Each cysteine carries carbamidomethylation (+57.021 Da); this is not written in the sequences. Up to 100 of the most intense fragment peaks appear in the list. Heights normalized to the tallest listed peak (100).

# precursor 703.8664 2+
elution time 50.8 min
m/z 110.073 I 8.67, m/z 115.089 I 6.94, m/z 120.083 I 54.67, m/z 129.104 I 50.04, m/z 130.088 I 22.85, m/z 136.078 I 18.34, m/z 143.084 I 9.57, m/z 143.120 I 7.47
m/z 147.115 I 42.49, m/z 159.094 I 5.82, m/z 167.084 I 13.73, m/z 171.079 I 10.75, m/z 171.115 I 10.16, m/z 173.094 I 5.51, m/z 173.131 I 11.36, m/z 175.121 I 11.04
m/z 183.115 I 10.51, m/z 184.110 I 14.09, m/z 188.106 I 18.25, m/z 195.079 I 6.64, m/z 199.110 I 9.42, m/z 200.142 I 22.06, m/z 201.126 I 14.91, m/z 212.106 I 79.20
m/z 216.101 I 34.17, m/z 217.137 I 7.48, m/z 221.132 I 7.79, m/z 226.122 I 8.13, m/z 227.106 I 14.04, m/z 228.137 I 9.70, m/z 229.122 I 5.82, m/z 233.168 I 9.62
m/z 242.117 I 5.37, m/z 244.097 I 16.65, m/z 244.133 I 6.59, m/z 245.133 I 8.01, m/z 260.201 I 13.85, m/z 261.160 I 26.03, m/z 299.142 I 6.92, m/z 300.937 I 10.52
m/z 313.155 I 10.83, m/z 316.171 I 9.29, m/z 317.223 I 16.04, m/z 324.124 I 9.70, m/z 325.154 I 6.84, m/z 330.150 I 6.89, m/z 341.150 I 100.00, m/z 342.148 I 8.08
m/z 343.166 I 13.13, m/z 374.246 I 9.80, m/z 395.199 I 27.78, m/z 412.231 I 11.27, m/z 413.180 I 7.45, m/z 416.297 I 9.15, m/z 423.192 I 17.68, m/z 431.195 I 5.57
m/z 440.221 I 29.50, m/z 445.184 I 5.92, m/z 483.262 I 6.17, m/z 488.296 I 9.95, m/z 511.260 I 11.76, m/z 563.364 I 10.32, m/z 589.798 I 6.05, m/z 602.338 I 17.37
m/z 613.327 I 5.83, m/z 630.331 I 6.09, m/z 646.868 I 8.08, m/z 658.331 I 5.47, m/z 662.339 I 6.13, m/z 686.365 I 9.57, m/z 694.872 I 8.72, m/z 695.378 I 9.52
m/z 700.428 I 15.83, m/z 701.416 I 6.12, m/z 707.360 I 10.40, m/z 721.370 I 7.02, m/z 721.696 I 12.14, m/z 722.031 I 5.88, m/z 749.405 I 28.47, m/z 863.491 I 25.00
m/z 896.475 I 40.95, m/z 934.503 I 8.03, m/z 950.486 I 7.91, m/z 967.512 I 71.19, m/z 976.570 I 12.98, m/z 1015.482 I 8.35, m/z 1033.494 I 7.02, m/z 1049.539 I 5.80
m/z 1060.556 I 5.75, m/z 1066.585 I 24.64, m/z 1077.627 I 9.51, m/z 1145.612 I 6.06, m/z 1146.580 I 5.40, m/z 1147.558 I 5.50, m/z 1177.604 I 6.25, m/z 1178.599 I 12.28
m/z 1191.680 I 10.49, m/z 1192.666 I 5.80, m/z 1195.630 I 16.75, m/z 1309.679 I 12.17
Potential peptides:
* PNEVAFFNNLNK: secure, 99%
Modifications: none; Elemental formula: C64H95N17O19; Calculated mass: 1405.6990 Da; Error: +13.7 ppm; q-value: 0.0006; Order not shown by the fragments: none
Peak annotations: 147.115 -> y1, 261.160 -> y2, 374.246 -> y3, 488.296 -> y4, 602.338 -> y5, 749.405 -> y6, 896.475 -> y7, 967.512 -> y8, 1066.585 -> y9, 1195.630 -> y10, 1309.679 -> y11, 212.106 -> b2, 341.150 -> b3, 440.221 -> b4, 511.260 -> b5, 658.331 -> b6, 1033.494 -> b9, 1146.580 -> b10, 129.104 -> y1-H2O, 130.088 -> y1-NH3, 244.133 -> y2-NH3, 950.486 -> y8-NH3, 1178.599 -> y10-NH3, 589.798 -> y10-NH3++, 195.079 -> b2-NH3, 324.124 -> b3-NH3, 423.192 -> b4-NH3, 1015.482 -> b9-H2O, 184.110 -> a2, 313.155 -> a3, 483.262 -> a5, 630.331 -> a6, 143.120 -> int. VA-CO, 171.115 -> int. VA, 200.142 -> int. NL-CO, 201.126 -> int. EV-CO, 216.101 -> int. NE-CO, 228.137 -> int. NL, 229.122 -> int. EV, 244.097 -> int. NE, 325.154 -> int. NEV-H2O, 343.166 -> int. NEV, 120.083 -> imm(F)

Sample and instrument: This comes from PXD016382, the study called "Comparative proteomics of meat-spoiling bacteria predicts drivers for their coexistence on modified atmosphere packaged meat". Recorded for this sample: material: bacterial cells; medium: meat simulation medium; time: exponential growth phase. Digestion: trypsin. Fragmentation was carried out by HCD, with Q Exactive HF-X as the instrument.